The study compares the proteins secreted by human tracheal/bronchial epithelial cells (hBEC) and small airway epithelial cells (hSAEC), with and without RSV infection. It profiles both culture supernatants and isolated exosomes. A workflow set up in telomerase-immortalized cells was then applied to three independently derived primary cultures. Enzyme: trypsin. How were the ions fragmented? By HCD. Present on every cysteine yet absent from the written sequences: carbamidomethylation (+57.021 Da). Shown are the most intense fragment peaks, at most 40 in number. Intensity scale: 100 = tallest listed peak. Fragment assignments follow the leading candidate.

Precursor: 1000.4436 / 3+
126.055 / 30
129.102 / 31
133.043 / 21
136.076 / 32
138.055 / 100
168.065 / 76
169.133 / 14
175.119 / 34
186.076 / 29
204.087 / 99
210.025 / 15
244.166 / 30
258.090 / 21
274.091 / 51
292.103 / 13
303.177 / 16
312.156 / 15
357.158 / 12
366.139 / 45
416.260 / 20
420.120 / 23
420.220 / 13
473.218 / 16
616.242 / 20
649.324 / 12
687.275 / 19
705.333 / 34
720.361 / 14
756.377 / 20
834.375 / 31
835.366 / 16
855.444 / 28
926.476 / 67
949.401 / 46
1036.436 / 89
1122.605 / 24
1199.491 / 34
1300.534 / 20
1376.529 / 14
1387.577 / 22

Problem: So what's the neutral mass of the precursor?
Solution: 2998.309 Da, where the mass equals 3 times (m/z − 1.00728).

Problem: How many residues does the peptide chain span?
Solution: 27 residues in total.

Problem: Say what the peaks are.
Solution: 175.119 -> y1, 303.177 -> y2, 416.260 -> y3, 705.333 -> y5, 834.375 -> y6, 949.401 -> y7, 1036.436 -> y8, 1199.491 -> y9, 1300.534 -> y10, 1387.577 -> y11, 473.218 -> b4, 756.377 -> b7, 855.444 -> b8, 926.476 -> b9, 1122.605 -> b11, 258.090 -> internal-PC, 357.158 -> internal-PVC, 420.120 -> internal-CGSD, 616.242 -> internal-PVCGSD, 133.043 -> imm. C(cam), 136.076 -> imm. Y

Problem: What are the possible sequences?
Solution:
- KSPCPSVVAPVCGSDASTYSN(deam)ECELQR	0.99

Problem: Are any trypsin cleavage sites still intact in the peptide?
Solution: 1, namely after K1.

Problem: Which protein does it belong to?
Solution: Agrin (AGRN, O00468), residues 199 to 225.

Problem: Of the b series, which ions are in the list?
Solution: b4, b7, b8, b9 and b11.